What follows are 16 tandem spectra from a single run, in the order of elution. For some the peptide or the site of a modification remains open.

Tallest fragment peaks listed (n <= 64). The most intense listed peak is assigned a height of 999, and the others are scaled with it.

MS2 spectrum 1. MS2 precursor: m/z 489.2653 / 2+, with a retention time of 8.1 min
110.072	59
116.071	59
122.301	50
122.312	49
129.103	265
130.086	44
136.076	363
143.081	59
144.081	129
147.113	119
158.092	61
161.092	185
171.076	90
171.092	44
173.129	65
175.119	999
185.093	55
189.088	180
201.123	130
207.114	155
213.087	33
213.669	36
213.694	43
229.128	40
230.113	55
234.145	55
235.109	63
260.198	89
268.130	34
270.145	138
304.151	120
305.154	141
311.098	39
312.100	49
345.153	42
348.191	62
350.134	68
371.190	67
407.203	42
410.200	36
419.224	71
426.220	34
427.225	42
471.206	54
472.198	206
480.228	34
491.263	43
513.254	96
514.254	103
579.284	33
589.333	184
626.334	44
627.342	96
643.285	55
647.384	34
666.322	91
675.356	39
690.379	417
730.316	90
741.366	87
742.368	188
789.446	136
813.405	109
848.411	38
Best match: TSVTVAANSK (near certain, 99%)
Fragment annotation: {"y1-H2O": 129.103, "y1-NH3": 130.086, "y1": 147.113, "a2": 161.092, "b2-H2O": 171.076, "b2": 189.088, "y2": 234.145, "b3-H2O": 270.145, "y3": 348.191, "b4-H2O": 371.190, "y4": 419.224, "y6": 589.333, "y7": 690.379, "y8": 789.446, "b9-H2O": 813.405}

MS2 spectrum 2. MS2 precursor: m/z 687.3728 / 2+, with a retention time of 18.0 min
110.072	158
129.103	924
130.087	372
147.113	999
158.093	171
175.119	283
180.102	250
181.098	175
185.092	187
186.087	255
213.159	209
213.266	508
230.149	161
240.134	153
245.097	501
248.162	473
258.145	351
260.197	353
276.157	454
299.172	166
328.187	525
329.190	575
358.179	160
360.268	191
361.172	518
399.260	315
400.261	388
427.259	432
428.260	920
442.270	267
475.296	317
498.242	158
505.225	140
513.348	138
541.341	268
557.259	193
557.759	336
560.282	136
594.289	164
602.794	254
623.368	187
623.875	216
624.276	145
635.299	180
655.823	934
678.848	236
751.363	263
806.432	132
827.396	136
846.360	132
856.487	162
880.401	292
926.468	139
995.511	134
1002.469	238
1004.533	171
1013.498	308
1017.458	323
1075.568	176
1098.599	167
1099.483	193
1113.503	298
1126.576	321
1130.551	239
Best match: NALAGRDEVSLTK (near certain, 99%)
Fragment annotation: {"y1-H2O": 129.103, "y1-NH3": 130.087, "y1": 147.113, "a2": 158.093, "b2": 186.087, "y2-H2O": 230.149, "y2": 248.162, "b3": 299.172, "b10-H2O 2+": 498.242, "precursor-NH3 2+": 678.848, "b8": 827.396, "b9": 926.468, "y9": 1004.533, "b10": 1013.498, "y10": 1075.568, "b11": 1126.576}

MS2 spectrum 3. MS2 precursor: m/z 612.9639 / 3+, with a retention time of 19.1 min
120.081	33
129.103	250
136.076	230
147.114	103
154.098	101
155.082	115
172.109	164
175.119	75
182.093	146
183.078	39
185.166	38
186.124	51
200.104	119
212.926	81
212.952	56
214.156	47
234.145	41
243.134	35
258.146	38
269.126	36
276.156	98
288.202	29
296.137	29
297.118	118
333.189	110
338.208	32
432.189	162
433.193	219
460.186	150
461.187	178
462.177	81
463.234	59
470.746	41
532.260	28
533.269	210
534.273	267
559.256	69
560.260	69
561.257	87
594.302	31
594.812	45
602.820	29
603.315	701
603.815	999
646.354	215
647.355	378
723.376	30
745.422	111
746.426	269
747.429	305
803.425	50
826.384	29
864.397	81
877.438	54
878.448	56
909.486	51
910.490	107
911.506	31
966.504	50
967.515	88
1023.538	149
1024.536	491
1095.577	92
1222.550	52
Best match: GKWDKPFNPDTTSESK (very likely, 90%)
Fragment annotation: {"Imm-F": 120.081, "y1-H2O": 129.103, "y1": 147.114, "b2": 186.124, "y2": 234.145, "y4-NH3": 433.193, "y14 2+": 826.384, "y8": 864.397, "y11": 1222.550}

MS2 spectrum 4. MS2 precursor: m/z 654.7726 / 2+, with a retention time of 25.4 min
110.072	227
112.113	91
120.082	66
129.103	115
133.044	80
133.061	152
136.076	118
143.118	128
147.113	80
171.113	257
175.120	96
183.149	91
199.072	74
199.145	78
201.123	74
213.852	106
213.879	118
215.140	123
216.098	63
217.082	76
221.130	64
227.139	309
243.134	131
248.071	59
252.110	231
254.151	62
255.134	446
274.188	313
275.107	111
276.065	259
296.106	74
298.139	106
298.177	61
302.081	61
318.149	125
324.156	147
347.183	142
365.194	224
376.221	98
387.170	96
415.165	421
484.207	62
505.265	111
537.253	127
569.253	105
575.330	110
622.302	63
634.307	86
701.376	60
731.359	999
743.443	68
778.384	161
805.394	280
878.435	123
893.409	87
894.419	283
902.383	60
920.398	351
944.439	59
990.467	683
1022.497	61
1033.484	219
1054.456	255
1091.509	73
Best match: DC[Carbamidomethyl]LDGSDELER (very likely, 90%)
Fragment annotation: {"Imm-C(cam)": 133.044, "y1": 175.120, "a2": 248.071, "b2": 276.065, "y8-H2O": 902.383, "y8": 920.398, "y9": 1033.484}

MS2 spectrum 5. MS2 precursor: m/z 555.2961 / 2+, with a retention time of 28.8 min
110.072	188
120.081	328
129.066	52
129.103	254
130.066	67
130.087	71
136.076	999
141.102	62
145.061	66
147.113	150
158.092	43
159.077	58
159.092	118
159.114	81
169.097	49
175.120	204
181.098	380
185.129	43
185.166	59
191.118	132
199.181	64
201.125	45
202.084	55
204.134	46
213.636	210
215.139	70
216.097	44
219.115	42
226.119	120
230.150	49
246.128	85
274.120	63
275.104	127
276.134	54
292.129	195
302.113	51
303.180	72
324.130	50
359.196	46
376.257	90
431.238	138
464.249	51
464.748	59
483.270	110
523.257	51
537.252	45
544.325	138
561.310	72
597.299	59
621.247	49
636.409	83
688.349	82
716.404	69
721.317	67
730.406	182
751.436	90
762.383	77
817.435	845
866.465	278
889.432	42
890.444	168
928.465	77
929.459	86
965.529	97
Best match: GSVDDFLTKK (near certain, 99%)
Fragment annotation: {"Imm-F": 120.081, "y1-H2O": 129.103, "y1-NH3": 130.087, "b2": 145.061, "y1": 147.113, "b3-H2O": 226.119, "y3": 376.257, "y8 2+": 483.270, "b6": 621.247, "y5": 636.409, "y6": 751.436, "y7": 866.465, "y8": 965.529}

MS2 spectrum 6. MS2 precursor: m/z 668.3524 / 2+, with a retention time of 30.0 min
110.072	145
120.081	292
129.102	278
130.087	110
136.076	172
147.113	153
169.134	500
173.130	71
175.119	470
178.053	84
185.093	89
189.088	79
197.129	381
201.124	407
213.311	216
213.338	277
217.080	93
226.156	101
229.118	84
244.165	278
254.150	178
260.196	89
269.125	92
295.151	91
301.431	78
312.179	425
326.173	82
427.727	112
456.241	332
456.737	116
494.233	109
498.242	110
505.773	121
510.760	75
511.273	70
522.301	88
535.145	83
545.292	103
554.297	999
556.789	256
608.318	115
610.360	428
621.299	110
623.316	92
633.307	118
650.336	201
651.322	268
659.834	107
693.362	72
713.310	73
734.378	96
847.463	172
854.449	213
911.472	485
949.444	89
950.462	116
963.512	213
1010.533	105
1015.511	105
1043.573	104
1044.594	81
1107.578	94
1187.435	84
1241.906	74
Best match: DIPVGPM[Oxidation]PPATPK (near certain, 99%)
Fragment annotation: {"y1-H2O": 129.102, "y1-NH3": 130.087, "y1": 147.113, "a2": 201.124, "y2-H2O": 226.156, "b2": 229.118, "y2": 244.165, "internal PVG": 254.150, "b3": 326.173, "y8 2+": 427.727, "y9 2+": 456.241, "internal PVGPM[Oxidation]": 498.242, "y10 2+": 505.773, "y11-CH4SO 2+": 522.301, "y11-H2O 2+": 545.292, "y11 2+": 554.297, "y6": 610.360, "precursor-NH3 2+": 659.834, "y8": 854.449, "y9": 911.472, "y10": 1010.533, "y11": 1107.578}

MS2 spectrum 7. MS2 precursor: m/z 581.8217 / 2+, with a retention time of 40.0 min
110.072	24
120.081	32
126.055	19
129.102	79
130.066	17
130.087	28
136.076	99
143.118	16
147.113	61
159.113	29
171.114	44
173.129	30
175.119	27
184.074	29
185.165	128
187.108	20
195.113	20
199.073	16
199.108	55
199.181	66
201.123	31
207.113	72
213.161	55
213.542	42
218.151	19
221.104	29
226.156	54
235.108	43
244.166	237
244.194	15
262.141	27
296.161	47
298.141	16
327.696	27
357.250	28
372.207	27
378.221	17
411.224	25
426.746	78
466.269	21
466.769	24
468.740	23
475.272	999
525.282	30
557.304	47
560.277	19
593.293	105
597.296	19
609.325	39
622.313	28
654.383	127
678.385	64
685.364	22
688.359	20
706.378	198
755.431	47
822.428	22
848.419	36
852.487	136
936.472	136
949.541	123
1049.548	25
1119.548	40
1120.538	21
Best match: ILGGSIHYFR (likely, 75%); else ILGGSLHYFR (long shot, 15%)
Fragment annotation under the best match: {"Imm-H": 110.072, "Imm-F": 120.081, "Imm-Y": 136.076, "y1": 175.119, "a2": 199.181, "y8 2+": 468.740, "y9 2+": 525.282, "y4": 622.313, "y6": 822.428, "y8": 936.472, "y9": 1049.548}

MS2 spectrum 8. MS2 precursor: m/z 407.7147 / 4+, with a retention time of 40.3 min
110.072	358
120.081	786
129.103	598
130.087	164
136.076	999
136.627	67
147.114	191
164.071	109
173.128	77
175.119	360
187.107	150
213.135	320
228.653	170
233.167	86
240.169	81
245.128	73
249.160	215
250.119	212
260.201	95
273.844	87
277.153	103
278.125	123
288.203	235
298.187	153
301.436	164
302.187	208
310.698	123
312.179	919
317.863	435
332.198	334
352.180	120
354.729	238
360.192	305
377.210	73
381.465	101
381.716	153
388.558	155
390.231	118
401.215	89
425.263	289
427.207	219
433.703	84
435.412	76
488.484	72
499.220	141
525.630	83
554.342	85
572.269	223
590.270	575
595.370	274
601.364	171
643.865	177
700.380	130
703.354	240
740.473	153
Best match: KKFPFNYIYDHR (near certain, 99%)
Fragment annotation: {"Imm-H": 110.072, "Imm-F": 120.081, "b2 2+": 129.103, "Imm-Y": 136.076, "y1": 175.119, "b2-NH3": 240.169, "internal FP": 245.128, "internal YI-CO": 249.160, "internal YI": 277.153, "y2": 312.179, "y5 2+": 352.180, "b6 2+": 381.716, "b9 3+": 401.215, "y3": 427.207, "y4": 590.270, "y5": 703.354}

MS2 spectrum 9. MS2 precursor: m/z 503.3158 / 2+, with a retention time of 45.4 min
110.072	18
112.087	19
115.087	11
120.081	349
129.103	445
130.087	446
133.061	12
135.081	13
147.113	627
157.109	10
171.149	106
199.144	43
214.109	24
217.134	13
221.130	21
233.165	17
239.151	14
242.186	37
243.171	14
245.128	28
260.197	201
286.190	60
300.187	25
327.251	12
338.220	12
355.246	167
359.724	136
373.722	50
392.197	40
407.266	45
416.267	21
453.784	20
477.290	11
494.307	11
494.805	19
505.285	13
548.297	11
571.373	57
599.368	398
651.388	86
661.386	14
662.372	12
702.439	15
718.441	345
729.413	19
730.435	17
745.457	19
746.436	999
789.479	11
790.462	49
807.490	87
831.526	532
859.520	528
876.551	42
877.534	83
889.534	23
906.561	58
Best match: VVRPFFLK (near certain, 99%)
Fragment annotation: {"Imm-R-NH3": 112.087, "Imm-F": 120.081, "y1-H2O": 129.103, "y1-NH3": 130.087, "y1": 147.113, "a2": 171.149, "b2": 199.144, "internal PF-CO": 217.134, "y2-H2O": 242.186, "y2-NH3": 243.171, "internal PF": 245.128, "y2": 260.197, "b5 2+": 300.187, "a3": 327.251, "b3-NH3": 338.220, "b3": 355.246, "b6 2+": 373.722, "internal PFF": 392.197, "y3": 407.266, "y7 2+": 453.784, "precursor-H2O 2+": 494.307, "precursor-NH3 2+": 494.805, "internal PFFL": 505.285, "internal RPFF": 548.297, "a5": 571.373, "b5": 599.368, "y5": 651.388, "a6": 718.441, "b6-NH3": 729.413, "b6": 746.436, "y6-NH3": 790.462, "y6": 807.490, "a7": 831.526, "b7": 859.520, "y7-NH3": 889.534, "y7": 906.561}

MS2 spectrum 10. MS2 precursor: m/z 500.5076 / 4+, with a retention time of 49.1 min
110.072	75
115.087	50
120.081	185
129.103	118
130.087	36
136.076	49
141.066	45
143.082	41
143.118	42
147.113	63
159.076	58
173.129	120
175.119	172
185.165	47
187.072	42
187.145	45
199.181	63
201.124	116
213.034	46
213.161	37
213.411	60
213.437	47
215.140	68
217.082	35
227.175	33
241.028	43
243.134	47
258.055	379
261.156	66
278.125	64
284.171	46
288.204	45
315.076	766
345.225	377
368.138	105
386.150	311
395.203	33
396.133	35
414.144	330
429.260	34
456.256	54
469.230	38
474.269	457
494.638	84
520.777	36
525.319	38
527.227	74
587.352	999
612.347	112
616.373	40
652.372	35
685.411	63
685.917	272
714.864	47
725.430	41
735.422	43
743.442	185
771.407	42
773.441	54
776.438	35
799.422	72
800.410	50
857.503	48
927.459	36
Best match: ADLTGM[Oxidation]TGHGGLFLSAVAHK (very likely, 90%)
Fragment annotation: {"Imm-H": 110.072, "Imm-F": 120.081, "y1-H2O": 129.103, "y1-NH3": 130.087, "y1": 147.113, "a2": 159.076, "b2": 187.072, "y2": 284.171, "y5": 525.319, "y6": 612.347, "y7": 725.430, "y15 2+": 771.407}

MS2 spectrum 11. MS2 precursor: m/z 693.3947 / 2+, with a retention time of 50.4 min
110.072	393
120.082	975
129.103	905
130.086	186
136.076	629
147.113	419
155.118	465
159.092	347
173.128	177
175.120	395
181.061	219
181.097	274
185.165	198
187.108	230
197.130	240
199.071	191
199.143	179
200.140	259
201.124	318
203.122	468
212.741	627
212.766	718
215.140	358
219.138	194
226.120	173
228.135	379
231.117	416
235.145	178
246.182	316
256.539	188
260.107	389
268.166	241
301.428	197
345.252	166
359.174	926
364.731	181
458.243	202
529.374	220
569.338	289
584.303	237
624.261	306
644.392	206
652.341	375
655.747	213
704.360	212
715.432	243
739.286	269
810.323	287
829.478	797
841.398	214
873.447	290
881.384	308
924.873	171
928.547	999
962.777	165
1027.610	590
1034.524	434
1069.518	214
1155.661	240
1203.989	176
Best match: VMQVVNADAIVVK (near certain, 99%)
Fragment annotation: {"y1-H2O": 129.103, "y1-NH3": 130.086, "y1": 147.113, "a2": 203.122, "b2": 231.117, "y2": 246.182, "y3": 345.252, "b3": 359.174, "b4": 458.243, "y5": 529.374, "y11-H2O 2+": 569.338, "y6": 644.392, "y7": 715.432, "y8": 829.478, "y9": 928.547, "y10": 1027.610, "y11": 1155.661}

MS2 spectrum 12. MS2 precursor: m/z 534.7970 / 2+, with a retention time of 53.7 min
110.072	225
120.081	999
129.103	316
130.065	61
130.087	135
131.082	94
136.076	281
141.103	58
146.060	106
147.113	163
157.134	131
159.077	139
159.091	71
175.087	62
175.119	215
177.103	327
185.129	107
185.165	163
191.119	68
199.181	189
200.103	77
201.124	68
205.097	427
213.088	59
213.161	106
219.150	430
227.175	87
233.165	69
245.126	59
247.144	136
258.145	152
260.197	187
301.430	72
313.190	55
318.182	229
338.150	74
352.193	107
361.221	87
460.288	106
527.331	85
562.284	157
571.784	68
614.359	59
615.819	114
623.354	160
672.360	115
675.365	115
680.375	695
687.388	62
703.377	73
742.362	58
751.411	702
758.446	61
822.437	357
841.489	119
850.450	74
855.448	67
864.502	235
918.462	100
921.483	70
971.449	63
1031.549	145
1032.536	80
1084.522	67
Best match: GFLAGYVVSR (near certain, 99%)
Fragment annotation: {"Imm-F": 120.081, "Imm-Y": 136.076, "internal LA-CO": 157.134, "y1": 175.119, "a2": 177.103, "internal LA": 185.129, "b2": 205.097, "y2-NH3": 245.126, "b3": 318.182, "y3": 361.221, "y4": 460.288, "y5": 623.354, "y6": 680.375, "y7": 751.411, "y8": 864.502}

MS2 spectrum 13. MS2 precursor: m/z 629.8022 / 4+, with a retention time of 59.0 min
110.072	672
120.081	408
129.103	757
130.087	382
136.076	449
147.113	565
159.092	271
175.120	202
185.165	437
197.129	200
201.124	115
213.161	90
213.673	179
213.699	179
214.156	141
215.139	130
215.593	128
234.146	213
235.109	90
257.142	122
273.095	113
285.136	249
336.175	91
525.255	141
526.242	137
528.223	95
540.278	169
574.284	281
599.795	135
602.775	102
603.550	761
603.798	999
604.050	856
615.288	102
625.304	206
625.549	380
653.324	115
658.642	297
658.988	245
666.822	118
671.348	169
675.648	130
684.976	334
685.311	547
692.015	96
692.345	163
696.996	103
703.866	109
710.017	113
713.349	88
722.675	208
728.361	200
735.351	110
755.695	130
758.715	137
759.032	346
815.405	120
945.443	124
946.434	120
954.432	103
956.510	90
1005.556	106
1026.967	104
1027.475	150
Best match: QLWDLRDDLKEC[Carbamidomethyl]ESGPPQDSK (very likely, 90%)
Fragment annotation: {"y1-H2O": 129.103, "y1-NH3": 130.087, "y1": 147.113, "Imm-W": 159.092, "a2": 214.156, "y2": 234.146, "y6 2+": 336.175, "b4-H2O": 525.255, "b4-NH3": 526.242, "y5": 574.284, "precursor-H2O 4+": 625.304, "precursor-NH3 4+": 625.549, "y6-H2O": 653.324, "y17 3+": 658.642, "y6": 671.348, "y18 3+": 696.996, "y7": 728.361, "y19 3+": 759.032, "y8": 815.405}

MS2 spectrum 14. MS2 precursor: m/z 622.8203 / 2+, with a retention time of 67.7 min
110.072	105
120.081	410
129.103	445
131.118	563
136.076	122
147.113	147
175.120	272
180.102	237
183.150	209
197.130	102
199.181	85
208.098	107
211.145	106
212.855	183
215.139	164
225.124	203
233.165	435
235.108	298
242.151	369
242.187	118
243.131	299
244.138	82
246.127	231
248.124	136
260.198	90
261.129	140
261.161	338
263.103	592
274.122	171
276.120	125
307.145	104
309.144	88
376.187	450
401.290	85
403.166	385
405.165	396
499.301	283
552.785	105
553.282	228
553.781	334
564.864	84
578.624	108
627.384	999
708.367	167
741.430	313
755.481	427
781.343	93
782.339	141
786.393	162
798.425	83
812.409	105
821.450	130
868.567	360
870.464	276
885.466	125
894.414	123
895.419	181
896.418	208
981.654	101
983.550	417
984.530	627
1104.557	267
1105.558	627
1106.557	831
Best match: IM[Oxidation]YLSDAFLR (very likely, 90%)
Fragment annotation: {"Imm-F": 120.081, "Imm-Y": 136.076, "y1": 175.120, "b2-CH4SO": 197.130, "b2": 261.129, "y6": 708.367, "y7": 821.450, "y8": 984.530}
Probably mixed in: DFLLKPELLR (2+, m/z 622.37): b2 263.103, b3 376.187, y3 401.290, y5 627.384, y6 755.481, y7 868.567, y8 981.654

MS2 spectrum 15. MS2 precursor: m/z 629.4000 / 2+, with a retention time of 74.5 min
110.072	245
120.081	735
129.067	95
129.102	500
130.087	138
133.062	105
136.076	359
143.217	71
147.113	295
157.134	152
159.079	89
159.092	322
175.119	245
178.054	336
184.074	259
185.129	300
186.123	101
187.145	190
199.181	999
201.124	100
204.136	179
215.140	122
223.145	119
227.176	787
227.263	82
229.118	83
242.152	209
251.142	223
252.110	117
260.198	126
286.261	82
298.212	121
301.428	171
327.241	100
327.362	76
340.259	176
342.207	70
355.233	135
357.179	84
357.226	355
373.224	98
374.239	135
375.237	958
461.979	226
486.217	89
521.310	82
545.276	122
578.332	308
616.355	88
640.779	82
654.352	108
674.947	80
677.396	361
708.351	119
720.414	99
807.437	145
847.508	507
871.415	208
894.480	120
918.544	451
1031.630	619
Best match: LILAGIVGFAVGK (near certain, 99%)
Fragment annotation: {"Imm-F": 120.081, "internal AG": 129.067, "y1-H2O": 129.102, "y1-NH3": 130.087, "y1": 147.113, "internal LA-CO": 157.134, "internal LA": 185.129, "y2-H2O": 186.123, "a2": 199.181, "y2": 204.136, "b2": 227.176, "internal LAG": 242.152, "internal ILA": 298.212, "b3": 340.259, "internal ILAG": 355.233, "y4": 374.239, "y5": 521.310, "y6": 578.332, "y7": 677.396, "y9": 847.508, "y10": 918.544, "y11": 1031.630}

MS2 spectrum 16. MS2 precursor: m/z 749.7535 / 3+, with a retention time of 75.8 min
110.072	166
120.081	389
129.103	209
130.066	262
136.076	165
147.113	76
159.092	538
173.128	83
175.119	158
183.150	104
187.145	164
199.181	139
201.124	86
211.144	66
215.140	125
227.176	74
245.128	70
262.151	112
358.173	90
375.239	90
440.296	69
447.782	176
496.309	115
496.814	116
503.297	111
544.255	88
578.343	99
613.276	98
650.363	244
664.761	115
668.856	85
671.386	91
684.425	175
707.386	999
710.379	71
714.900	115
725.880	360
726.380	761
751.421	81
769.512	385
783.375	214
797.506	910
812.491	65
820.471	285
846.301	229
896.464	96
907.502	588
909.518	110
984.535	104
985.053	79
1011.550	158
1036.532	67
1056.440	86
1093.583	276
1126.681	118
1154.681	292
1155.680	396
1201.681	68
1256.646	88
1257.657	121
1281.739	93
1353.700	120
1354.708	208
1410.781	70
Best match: LIGRPFIPPYWSLGFQISR (near certain, 99%)
Fragment annotation: {"Imm-F": 120.081, "Imm-Y": 136.076, "Imm-W": 159.092, "internal SL-CO": 173.128, "y1": 175.119, "internal IP-CO": 183.150, "a2": 199.181, "internal SL": 201.124, "internal IP": 211.144, "b2": 227.176, "y2-NH3": 245.128, "y2": 262.151, "y3": 375.239, "b4": 440.296, "b8 2+": 447.782, "b9 2+": 496.309, "b9 2+ isotope": 496.814, "y4": 503.297, "internal PPYW": 544.255, "y5": 650.363, "b6": 684.425, "y6": 707.386, "y12 2+": 725.880, "a7": 769.512, "b7": 797.506, "y7": 820.471, "y8": 907.502, "y9": 1093.583, "a10": 1126.681, "b10": 1154.681, "b10 isotope": 1155.680, "y10": 1256.646, "y10 isotope": 1257.657, "y11": 1353.700}

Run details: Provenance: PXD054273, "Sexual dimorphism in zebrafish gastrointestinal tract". The specimen is from Danio rerio. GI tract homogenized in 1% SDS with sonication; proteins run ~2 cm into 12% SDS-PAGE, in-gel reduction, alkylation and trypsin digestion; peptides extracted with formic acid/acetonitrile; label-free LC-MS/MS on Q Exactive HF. Experimental condition: material: gastrointestinal tract. Proteolysis was carried out with trypsin. Instrument used: Q Exactive HF. Fragmentation used: HCD.